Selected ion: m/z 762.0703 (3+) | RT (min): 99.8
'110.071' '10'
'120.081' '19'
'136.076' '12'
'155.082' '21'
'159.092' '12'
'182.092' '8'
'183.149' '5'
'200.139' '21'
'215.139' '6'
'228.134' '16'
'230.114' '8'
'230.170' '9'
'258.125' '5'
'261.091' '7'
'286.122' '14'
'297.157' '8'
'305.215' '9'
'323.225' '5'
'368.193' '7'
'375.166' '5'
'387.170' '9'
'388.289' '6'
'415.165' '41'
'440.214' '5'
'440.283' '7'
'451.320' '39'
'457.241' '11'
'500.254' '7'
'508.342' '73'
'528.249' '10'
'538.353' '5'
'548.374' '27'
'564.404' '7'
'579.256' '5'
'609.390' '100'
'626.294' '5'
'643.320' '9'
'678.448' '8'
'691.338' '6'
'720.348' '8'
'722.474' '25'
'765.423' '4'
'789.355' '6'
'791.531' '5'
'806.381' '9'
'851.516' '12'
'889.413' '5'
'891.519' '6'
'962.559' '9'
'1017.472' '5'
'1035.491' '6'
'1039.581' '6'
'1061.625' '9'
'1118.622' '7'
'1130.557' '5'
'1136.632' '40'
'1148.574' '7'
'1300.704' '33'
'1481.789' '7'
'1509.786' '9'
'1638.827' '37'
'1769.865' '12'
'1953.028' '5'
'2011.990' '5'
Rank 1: NLSAAWYTQIPGMEITGK[+304.2071] [99%]
Theoretical neutral mass: 2283.1894 Da
Bond coverage: 12 of 17
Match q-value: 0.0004
Protein: Vacuolar protein sorting 13 homolog C (Vps13c, A0A8I5ZMR7)
Neutral mass: 2283.189 Da
Residues the ladder does not order: N1-L2, S3-A5, T8-Q9, G12-M13
Peak assignments: 136.076 [immonium Y], 155.082 [internal-PG], 159.092 [immonium W], 200.139 [a2], 215.139 [internal-IT], 228.134 [b2], 230.114 [internal-TQ], 258.125 [internal-AW], 261.091 [internal-ME], 286.122 [internal-PGM], 297.157 [b3-18], 305.215 [cleaved tag], 368.193 [b4-18], 415.165 [internal-PGME], 440.214 [b5-17], 451.320 [y1], 457.241 [b5], 508.342 [y2], 528.249 [internal-PGMEI], 579.256 [internal-WYTQ], 609.390 [y3], 626.294 [b6-17], 643.320 [b6], 722.474 [y4], 789.355 [b7-17], 806.381 [b7], 851.516 [y5], 889.413 [b8-18], 1017.472 [b9-18], 1035.491 [b9], 1039.581 [y7], 1118.622 [y8-18], 1130.557 [b10-18], 1136.632 [y8], 1148.574 [b10], 1953.028 [y15-17]

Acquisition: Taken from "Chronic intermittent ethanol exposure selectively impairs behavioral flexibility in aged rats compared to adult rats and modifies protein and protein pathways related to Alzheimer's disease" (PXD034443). The specimen is from Rattus norvegicus. Recorded for this sample: material: hippocampus; time: young adult (8 weeks old at start); tmt mix: ethanol gavage and water gavage rats; fraction: 7. Digest: trypsin. For these measurements the instrument was Q Exactive HF.